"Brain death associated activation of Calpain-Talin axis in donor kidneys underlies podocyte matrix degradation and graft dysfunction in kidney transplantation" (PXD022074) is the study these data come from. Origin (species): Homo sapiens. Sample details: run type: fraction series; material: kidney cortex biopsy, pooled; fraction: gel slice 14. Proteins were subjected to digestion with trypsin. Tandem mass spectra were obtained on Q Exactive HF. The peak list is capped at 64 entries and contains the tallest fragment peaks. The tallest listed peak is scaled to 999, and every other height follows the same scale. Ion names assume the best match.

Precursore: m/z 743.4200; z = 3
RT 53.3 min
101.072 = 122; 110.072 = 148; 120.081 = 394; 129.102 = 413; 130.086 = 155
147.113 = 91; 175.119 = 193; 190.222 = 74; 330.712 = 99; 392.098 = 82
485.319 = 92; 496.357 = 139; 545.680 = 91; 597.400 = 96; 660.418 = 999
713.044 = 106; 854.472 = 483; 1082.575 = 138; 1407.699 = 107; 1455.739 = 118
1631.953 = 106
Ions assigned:
175.119,y(1)
660.418,y(5)
330.712,y(5)++
496.357,b(4)
854.472,b(7)
1082.575,b(9)
1455.739,b(13)
101.072,Imm-Q
120.081,Imm-F
Potential peptides:
- RLIINEDLDSGTQIPFIKR | 0.90
Modified residues: none
Calculated mass: 2227.2325 Da
Precursor mass error: +2.6 ppm
Bond coverage: 6 of 18
Protein: Cotranscriptional regulator ARB2A (ARB2A, Q8WUF8)
Precursor neutral mass: 2227.238 Da
Residues the ladder does not order: R1-I4, N5-D7, L8-D9, S10-Q13, P15-K18